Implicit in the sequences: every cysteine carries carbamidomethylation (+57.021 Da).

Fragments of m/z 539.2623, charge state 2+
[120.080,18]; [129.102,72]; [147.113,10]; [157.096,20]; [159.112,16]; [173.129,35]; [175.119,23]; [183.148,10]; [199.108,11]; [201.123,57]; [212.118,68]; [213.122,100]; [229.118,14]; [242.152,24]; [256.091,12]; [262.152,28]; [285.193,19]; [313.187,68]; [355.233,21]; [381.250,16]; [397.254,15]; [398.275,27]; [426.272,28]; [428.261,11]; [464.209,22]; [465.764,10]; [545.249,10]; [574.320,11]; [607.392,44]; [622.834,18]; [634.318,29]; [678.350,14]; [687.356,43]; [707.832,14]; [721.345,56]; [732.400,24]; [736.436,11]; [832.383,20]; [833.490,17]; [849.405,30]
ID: DIQSGLSDSR [firm, 99%]
Mods: none | Chemical formula: C42H72N14O19 | Mass error: +0.2 ppm | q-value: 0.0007 | Protein match: Cytoplasmic dynein 2 heavy chain 1 (DYNC2H1, Q8NCM8) | Organism: Homo sapiens | Order not fixed by the main ion series: D1-I2, G5-L6, S7-D8
Matched peaks: y1 = 175.119, a2 = 201.123, b2 = 229.118, y2 = 262.152, y4 = 464.209, y6 = 634.318, y7 = 721.345, y8-NH3 = 832.383, y8 = 849.405
Probably co-isolated: GVSPEPIHLK/2 at m/z 538.81, with y1 = 147.113, b2 = 157.096, y3 = 397.254, y5 = 607.392, y6 = 736.436, y7 = 833.490

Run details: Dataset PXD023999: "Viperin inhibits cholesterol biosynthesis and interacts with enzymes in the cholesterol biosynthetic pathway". Biological source: Homo sapiens. Sample conditions: strain: HEK293T; material: cells; genotype: 3x-FLAG-viperin overexpression; treatment: anti-FLAG pull-down; extract: anti-FLAG immunoprecipitation. Protein digestion was performed with trypsin. Instrument = Orbitrap Fusion; fragmentation = HCD.